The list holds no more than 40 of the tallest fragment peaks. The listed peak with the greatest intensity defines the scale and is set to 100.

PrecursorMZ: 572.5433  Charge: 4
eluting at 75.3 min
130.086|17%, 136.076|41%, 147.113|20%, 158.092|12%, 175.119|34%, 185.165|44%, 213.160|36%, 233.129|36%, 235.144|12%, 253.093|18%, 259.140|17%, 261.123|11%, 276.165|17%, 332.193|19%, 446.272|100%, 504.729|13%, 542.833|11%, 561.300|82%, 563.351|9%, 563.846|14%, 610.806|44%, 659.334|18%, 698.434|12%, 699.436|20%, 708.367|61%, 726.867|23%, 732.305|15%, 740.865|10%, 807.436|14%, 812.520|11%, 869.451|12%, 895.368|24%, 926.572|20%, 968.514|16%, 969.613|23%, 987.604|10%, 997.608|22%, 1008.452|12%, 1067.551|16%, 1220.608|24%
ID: VLIYHNEVHDPYVFDGLTR, confident, 99%
Elemental formula: C106H155N27O30
Error: +0.3 ppm
Intensity explained: 68%
Bonds covered: 11 of 18
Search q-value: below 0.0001
Protein: Protein SIEVE ELEMENT OCCLUSION B (KK1_032016, A0A151RV10)
Location: 300-318
Assignments:
y4: 446.272
y5: 561.300
y6: 708.367
b10^2: 610.806
a2: 185.165
immonium Y: 136.076
int(PY-CO): 233.129
b2: 213.160
y1: 175.119
b10: 1220.608
int(HD): 253.093
b11^2: 659.334
y2: 276.165
y2-NH3: 259.140
y9: 1067.551
b8: 968.514
y7: 807.436
b7: 869.451
y1-NH3: 158.092
int(PY): 261.123
b12^2: 740.865

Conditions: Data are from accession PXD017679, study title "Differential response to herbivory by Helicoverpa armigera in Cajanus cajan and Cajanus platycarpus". The sample was prepared from Cajanus cajan. Sample conditions: material: leaf. Proteolytic enzyme: trypsin. Spectra from Q Exactive HF.